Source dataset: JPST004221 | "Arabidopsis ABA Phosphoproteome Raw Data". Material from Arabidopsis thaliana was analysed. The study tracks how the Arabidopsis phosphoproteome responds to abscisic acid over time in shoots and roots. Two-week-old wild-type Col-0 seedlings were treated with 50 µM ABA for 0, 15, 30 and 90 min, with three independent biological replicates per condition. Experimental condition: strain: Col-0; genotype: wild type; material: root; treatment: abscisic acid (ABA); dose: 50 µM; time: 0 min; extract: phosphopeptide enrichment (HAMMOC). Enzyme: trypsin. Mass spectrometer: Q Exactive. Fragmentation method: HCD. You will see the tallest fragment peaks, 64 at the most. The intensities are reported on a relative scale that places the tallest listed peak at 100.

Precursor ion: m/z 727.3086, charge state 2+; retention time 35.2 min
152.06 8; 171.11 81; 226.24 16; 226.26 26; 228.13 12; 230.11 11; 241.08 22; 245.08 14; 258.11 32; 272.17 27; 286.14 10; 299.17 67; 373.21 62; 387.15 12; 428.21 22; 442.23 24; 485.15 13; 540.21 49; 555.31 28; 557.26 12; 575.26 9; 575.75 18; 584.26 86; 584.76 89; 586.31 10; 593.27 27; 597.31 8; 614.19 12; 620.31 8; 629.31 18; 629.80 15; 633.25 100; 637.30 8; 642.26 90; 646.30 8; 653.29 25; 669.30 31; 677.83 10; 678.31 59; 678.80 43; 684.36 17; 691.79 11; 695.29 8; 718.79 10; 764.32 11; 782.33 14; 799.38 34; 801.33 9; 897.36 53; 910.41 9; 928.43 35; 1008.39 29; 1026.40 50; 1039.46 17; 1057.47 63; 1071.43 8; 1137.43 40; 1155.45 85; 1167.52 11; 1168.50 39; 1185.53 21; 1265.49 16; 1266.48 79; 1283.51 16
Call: AVQEEDELS[Phospho]PEK, near certain
Mods: phosphorylation on S9; Precursor mass error: +0.4 ppm; Bonds covered: 9 of 11; Order not shown by the fragments: P10-K12
Marked peaks: 171.11: b2, 228.13: int. VQ, 230.11: int. QE-CO, 245.08: int. ED, 258.11: int. QE, 299.17: b3, 373.21: y3, 387.15: int. QEE, 428.21: b4, 442.23: y4-H3PO4, 540.21: y4, 555.31: y5-H3PO4, 557.26: b5, 593.27: y10-H3PO4^2, 633.25: y10-H2O^2, 642.26: y10^2, 653.29: y5, 684.36: y6-H3PO4, 691.79: y11^2, 718.79: precursor-NH3^2, 764.32: y6-H2O, 782.33: y6, 799.38: y7-H3PO4, 801.33: b7, 897.36: y7, 928.43: y8-H3PO4, 1008.39: y8-H2O, 1026.40: y8, 1057.47: y9-H3PO4, 1137.43: y9-H2O, 1155.45: y9, 1185.53: y10-H3PO4, 1265.49: y10-H2O, 1266.48: y10-NH3, 1283.51: y10